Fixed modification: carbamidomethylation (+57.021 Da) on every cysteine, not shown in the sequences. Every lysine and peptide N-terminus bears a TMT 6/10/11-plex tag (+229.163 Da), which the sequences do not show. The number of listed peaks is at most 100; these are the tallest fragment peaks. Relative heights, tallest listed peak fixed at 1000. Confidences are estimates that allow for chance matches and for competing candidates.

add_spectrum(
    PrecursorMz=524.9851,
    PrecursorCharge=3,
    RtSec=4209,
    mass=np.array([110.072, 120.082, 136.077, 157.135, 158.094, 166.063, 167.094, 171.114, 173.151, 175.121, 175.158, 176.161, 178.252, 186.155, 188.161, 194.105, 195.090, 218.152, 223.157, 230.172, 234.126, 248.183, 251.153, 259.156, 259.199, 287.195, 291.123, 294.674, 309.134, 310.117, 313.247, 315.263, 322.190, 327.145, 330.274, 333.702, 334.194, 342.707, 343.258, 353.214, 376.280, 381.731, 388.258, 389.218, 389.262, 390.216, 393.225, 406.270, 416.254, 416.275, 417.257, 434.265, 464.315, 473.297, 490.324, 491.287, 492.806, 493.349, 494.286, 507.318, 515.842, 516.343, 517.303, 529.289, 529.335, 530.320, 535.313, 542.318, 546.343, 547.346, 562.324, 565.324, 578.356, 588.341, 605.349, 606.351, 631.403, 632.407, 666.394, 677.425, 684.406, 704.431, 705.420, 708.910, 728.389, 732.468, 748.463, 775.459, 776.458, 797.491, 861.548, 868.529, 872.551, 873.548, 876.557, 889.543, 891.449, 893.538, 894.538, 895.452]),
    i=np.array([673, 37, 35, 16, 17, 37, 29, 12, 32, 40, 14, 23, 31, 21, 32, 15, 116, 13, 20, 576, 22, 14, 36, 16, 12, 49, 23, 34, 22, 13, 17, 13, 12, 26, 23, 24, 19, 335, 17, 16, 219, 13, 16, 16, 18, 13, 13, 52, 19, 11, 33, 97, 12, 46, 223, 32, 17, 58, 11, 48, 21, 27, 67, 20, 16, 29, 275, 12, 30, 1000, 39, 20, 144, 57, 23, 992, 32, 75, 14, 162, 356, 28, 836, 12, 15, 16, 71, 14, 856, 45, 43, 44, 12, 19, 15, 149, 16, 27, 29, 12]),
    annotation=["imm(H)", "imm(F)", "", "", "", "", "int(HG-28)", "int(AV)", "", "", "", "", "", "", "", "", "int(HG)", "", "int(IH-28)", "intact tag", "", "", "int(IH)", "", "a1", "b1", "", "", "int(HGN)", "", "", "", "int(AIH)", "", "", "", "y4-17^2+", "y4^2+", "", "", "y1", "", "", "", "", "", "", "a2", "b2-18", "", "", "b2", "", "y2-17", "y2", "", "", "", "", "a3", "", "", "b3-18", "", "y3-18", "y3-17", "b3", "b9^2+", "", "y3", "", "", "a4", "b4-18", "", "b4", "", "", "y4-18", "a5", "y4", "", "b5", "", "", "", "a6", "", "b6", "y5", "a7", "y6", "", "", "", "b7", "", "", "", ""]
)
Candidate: GFTAVAIHGNK
Confidence: 99%
Modifications: only the fixed ones | Calculated monoisotopic mass: 1571.9190 Da | Share of listed intensity explained: 85% | Cleavages seen: 10 of 10 | Protein match: DEAD/DEAH box helicase domain protein (Dhaf_1595, B8FPB9) | Species: Desulfitobacterium hafniense | Observed mass: 1571.933 Da

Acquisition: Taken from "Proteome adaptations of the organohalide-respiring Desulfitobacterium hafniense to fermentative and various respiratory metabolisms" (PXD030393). Taxonomy: Desulfitobacterium hafniense DCB-2. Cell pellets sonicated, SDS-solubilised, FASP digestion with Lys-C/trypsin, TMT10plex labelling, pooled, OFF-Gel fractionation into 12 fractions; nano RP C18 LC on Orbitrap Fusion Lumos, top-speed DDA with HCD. Cleaved with trypsin. Note that the data were acquired on Orbitrap Fusion Lumos with HCD fragmentation.